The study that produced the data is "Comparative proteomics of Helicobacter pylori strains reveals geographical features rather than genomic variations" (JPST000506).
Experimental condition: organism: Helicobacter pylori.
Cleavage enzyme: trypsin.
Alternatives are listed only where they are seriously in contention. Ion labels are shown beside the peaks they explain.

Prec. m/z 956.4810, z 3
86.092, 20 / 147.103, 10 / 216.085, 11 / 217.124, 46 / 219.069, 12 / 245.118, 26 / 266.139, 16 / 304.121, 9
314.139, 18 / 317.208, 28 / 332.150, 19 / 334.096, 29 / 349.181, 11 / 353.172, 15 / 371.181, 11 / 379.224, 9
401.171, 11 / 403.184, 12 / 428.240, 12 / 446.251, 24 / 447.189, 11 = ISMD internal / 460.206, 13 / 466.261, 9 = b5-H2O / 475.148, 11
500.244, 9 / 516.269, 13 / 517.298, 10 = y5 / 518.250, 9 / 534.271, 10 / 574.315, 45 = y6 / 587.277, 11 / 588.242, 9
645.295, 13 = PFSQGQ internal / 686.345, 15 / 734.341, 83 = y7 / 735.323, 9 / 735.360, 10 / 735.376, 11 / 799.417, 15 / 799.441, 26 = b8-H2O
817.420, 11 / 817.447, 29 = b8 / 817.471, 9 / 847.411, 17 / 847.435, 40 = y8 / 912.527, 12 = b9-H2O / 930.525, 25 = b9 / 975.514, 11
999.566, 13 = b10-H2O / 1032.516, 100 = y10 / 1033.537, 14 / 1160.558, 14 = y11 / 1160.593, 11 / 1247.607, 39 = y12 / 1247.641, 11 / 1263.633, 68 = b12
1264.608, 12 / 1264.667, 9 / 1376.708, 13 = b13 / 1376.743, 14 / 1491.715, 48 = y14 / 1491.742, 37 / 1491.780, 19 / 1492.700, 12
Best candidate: LPSVSFSVISMDLPFSQGQIC(cam)GAEGIK - highly likely, 90%
Explained intensity: 47% | Backbone bonds with an ion: 11 of 26 | Source protein: Thiol peroxidase (tpx, O25151) | Residues: 74-100 | Precursor neutral mass: 2866.421 Da